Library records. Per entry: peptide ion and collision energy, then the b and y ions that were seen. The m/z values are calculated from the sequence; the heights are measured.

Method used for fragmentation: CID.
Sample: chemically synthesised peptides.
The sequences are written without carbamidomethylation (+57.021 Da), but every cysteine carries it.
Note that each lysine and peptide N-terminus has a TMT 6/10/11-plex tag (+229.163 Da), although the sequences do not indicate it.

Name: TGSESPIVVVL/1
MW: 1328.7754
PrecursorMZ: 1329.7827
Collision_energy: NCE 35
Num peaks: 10
475.271 2 b3
604.314 13 b4
691.346 20 b5
726.476 3 y7
788.399 2 b6
901.483 31 b7
999.572 1 y10
1000.551 71 b8
1099.620 100 b9
1198.688 88 b10

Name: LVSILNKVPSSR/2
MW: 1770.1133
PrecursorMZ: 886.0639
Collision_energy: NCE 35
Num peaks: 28
343.254 49 b1
349.183 6 y3
442.323 34 b2
446.236 69 y4
508.806 2 y7^2+
529.355 32 b3
545.304 31 y5
565.348 4 y8^2+
613.915 18 b7^2+
621.890 8 y9^2+
642.439 29 b4
663.450 72 b8^2+
665.406 9 y10^2+
711.976 2 b9^2+
714.940 25 y11^2+
755.523 55 b5
799.008 33 b11^2+
869.566 24 b6
902.562 11 y6
1016.605 65 y7
1129.689 59 y8
1226.824 55 b7
1242.773 23 y9
1325.892 100 b8
1329.805 63 y10
1428.874 54 y11
1509.977 4 b10
1597.009 23 b11

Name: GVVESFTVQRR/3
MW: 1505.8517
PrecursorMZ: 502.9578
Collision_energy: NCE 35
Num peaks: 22
175.119 11 y1
230.143 5 y3^2+
279.677 2 y4^2+
287.192 3 b1
330.201 5 y5^2+
331.220 2 y2
386.260 13 b2
403.735 3 y6^2+
447.251 100 y7^2+
459.279 5 y3
485.328 24 b3
558.347 3 y4
561.307 4 y9^2+
610.841 3 y10^2+
614.371 52 b4
659.395 4 y5
666.877 48 b10^2+
701.403 20 b5
848.472 10 b6
949.519 3 b7
1048.588 1 b8
1176.646 1 b9

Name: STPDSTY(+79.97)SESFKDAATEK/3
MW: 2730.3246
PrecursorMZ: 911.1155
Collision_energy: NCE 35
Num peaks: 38
317.202 8 b1
374.724 2 y5^2+
376.276 23 y1
418.250 22 b2
505.318 8 y2
515.303 3 b3
606.366 14 y3
610.866 10 y7^2+
630.330 71 b4
677.403 12 y4
684.400 16 y8^2+
717.362 4 b5
727.916 52 y9^2+
748.440 76 y5
792.438 10 y10^2+
818.409 4 b6
835.954 14 y11^2+
863.467 27 y6
934.940 16 b12^2+
957.469 4 y12^2+
992.453 64 b13^2+
1007.992 4 y13^2+
1027.972 17 b14^2+
1051.508 100 y14^2+
1061.439 2 b7
1063.490 11 b15^2+
1109.022 23 y15^2+
1114.014 4 b16^2+
1148.471 12 b8
1157.548 67 y16^2+
1178.535 12 b17^2+
1208.072 6 y17^2+
1220.725 6 y7
1277.514 10 b9
1364.546 3 b10
1454.826 3 y9
1511.614 2 b11
1583.868 1 y10

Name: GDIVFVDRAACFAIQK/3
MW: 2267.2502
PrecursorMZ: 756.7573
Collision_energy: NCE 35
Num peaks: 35
287.192 2 b1
344.731 1 y4^2+
376.276 18 y1
402.219 29 b2
498.281 1 y6^2+
504.334 18 y2
515.303 10 b3
533.799 1 y7^2+
566.322 12 b8^2+
569.318 2 y8^2+
601.840 6 b9^2+
614.371 23 b4
617.418 18 y3
647.369 100 y9^2+
688.456 24 y4
704.882 10 y10^2+
717.374 8 b11^2+
761.440 9 b5
790.908 10 b12^2+
826.427 23 b13^2+
827.951 7 y12^2+
835.524 11 y5
860.508 12 b6
877.485 19 y13^2+
882.969 10 b14^2+
934.027 27 y14^2+
946.998 31 b15^2+
975.535 34 b7
991.540 6 y15^2+
995.555 7 y6
1066.592 5 y7
1137.629 9 y8
1293.730 1 y9
1651.846 2 b13
1764.930 2 b14

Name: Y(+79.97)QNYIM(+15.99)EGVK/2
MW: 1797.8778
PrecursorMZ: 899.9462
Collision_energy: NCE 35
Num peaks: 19
376.276 88 y1
473.200 18 b1
475.344 14 y2
532.366 100 y3
601.258 15 b2
661.408 37 y4
663.850 2 y9^2+
715.301 32 b3
808.444 35 y5
878.365 49 b4
921.528 14 y6
991.449 74 b5
1084.591 16 y7
1138.484 19 b6
1198.634 9 y8
1267.527 45 b7
1324.548 8 b8
1326.693 11 y9
1423.617 37 b9

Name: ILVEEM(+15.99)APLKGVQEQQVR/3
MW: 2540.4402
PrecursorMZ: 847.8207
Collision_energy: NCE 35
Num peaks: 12
456.338 25 b2
530.305 25 y4
555.407 25 b3
684.449 25 b4
755.949 100 y11^2+
799.983 25 b10^2+
813.492 25 b5
943.496 50 y8
994.028 25 y15^2+
1006.579 25 b14^2+
1043.562 25 y16^2+
1100.104 50 y17^2+

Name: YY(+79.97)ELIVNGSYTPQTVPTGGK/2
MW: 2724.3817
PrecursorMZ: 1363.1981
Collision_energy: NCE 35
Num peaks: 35
393.234 1 b1
433.297 1 y2
490.319 6 y3
591.366 3 y4
636.263 3 b2
688.419 100 y5
689.382 21 y11^2+
765.306 18 b3
787.488 13 y6
818.431 3 y14^2+
878.390 26 b4
888.535 13 y7
924.507 5 y16^2+
981.049 2 y17^2+
991.474 34 b5
1016.594 6 y8
1045.570 2 y18^2+
1090.542 37 b6
1113.646 48 y9
1167.085 4 y19^2+
1204.585 22 b7
1214.694 23 y10
1261.607 10 b8
1348.639 7 b9
1377.758 5 y11
1464.790 6 y12
1511.702 8 b10
1521.811 14 y13
1612.750 21 b11
1635.854 15 y14
1709.802 1 b12
1734.922 11 y15
1837.861 6 b13
1848.006 4 y16
1938.909 3 b14

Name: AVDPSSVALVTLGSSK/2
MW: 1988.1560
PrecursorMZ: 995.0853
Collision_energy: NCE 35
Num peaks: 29
301.207 5 b1
376.276 3 y1
400.276 8 b2
463.308 4 y2
515.303 86 b3
550.340 4 y3
607.361 15 y4
699.387 2 b5
720.445 9 y5
786.419 5 b6
821.493 26 y6
885.488 7 b7
920.561 13 y7
956.525 9 b8
1033.646 7 y8
1069.609 12 b9
1104.683 14 y9
1168.677 15 b10
1203.751 4 y10
1269.725 4 b11
1290.783 4 y11
1377.815 2 y12
1382.809 2 b12
1439.831 3 b13
1474.868 100 y13
1526.863 2 b14
1589.895 9 y14
1613.895 1 b15
1688.963 4 y15

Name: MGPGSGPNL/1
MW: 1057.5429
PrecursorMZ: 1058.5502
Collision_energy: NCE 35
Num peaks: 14
343.198 7 y3
361.211 15 b1
400.219 4 y4
418.232 22 b2
487.251 4 y5
515.285 4 b3
544.273 7 y6
572.306 27 b4
641.325 59 y7
659.338 68 b5
698.347 100 y8
716.360 76 b6
813.413 3 b7
927.456 75 b8

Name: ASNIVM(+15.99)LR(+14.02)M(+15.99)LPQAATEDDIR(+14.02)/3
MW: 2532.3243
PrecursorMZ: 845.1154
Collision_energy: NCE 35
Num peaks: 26
301.207 1 b1
302.219 37 y2
417.246 5 y3
502.282 1 b3
532.273 2 y4
565.278 1 y10^2+
572.839 2 b8^2+
615.366 3 b4
702.899 3 b10^2+
714.435 5 b5
815.455 2 b12^2+
833.400 2 y7
850.973 1 b13^2+
861.470 2 b6
886.492 3 b14^2+
904.437 1 y8
910.456 2 y15^2+
937.016 2 b15^2+
959.990 1 y16^2+
974.554 1 b7
1001.537 3 b16^2+
1059.050 14 b17^2+
1117.069 100 y19^2+
1129.548 6 y10
1173.106 4 b19^2+
1242.632 1 y11

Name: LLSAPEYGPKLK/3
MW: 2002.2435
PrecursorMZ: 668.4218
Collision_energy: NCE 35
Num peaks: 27
343.254 28 b1
376.276 21 y1
423.812 1 y3^2+
456.338 24 b2
472.339 38 y4^2+
489.360 13 y2
500.850 45 y5^2+
543.370 25 b3
582.381 97 y6^2+
614.407 38 b4
646.903 16 y7^2+
695.429 100 y8^2+
711.460 3 b5
730.948 33 y9^2+
757.953 10 b10^2+
774.464 57 y10^2+
814.495 16 b11^2+
831.006 81 y11^2+
840.503 33 b6
846.618 6 y3
943.670 10 y4
1000.692 12 y5
1003.566 11 b7
1060.588 9 b8
1163.755 5 y6
1292.798 1 y7
1389.851 8 y8